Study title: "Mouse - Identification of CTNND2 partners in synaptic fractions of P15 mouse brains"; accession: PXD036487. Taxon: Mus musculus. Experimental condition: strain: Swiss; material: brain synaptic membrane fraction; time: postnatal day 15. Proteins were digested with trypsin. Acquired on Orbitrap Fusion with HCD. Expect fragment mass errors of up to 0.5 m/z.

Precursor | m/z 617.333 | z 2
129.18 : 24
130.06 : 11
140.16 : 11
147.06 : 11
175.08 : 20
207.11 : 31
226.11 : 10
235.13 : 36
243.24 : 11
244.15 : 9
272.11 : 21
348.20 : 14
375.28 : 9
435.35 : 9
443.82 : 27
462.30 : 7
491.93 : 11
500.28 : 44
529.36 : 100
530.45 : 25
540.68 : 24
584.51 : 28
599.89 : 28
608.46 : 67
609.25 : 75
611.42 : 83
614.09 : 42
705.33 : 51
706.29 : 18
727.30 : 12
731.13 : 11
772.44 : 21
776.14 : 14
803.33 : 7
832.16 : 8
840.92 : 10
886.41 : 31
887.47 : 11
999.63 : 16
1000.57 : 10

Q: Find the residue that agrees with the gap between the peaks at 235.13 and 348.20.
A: Taking the difference yields 113.07, in agreement with leucine or isoleucine (L/I), residue mass 113.08.

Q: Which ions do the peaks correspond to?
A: 175.08 -> y1 +R; 529.36 -> y4 +PKE; 772.44 -> y6 +KD; 886.41 -> y7 +N; 443.82 -> y7 2+; 999.63 -> y8 +L; 500.28 -> y8 2+; 235.13 -> b2 +SF; 348.20 -> b3 +L; 462.30 -> b4 +N; 705.33 -> b6 +KD; 207.11 -> a2; 608.46 -> precursor-H2O 2+; 609.25 -> precursor-NH3 2+; 530.45 -> y4 M+1; 706.29 -> b6 M+1; 887.47 -> y7 M+1; 1000.57 -> y8 M+1

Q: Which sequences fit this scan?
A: SFLNKDPKER
Probability: 0.99

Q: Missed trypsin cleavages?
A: 2 (after K5 and K8).

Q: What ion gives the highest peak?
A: It is y4 at m/z 529.36: the last 4 residues (PKER), charge 1+.

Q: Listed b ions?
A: b2, b3, b4 and b6.

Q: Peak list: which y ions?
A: y1, y4, y6, y7 and y8.